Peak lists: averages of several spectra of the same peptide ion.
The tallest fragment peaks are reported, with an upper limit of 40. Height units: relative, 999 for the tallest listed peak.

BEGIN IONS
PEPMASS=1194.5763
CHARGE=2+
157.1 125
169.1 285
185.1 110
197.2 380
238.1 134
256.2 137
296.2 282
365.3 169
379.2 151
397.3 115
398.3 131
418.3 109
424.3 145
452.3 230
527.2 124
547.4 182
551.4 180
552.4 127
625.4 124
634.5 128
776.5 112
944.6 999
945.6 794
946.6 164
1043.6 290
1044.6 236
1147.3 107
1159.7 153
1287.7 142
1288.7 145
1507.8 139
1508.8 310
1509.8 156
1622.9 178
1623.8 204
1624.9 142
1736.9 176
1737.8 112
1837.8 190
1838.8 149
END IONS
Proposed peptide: SPAPVVTIDGYEDVPAN[Deamidated]DESALK (firm, 99%)
Monoisotopic mass: 2387.1380 Da | Share of listed intensity explained: 53%
Peak assignments: y9 at 945.6; y14 at 1508.8; y10 at 1044.6; b5 at 452.3; y15 at 1623.8; y17 at 1837.8; y5 at 547.4; b6 at 551.4; y16 at 1736.9; y9 M+1 at 946.6; y14 M+1 at 1509.8; y11 at 1159.7; y17 M+1 at 1838.8; y12 at 1288.7; a5 at 424.3; y15 M+1 at 1624.9; b3 at 256.2; b3-H2O at 238.1; b7-H2O at 634.5; a2 at 157.1; y16 M+1 at 1737.8; b2 at 185.1; y4 at 418.3

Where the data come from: Biological source: Zea mays. The spectra were recorded with HCD fragmentation. Fragment masses are of low resolution, good to about 0.5 m/z.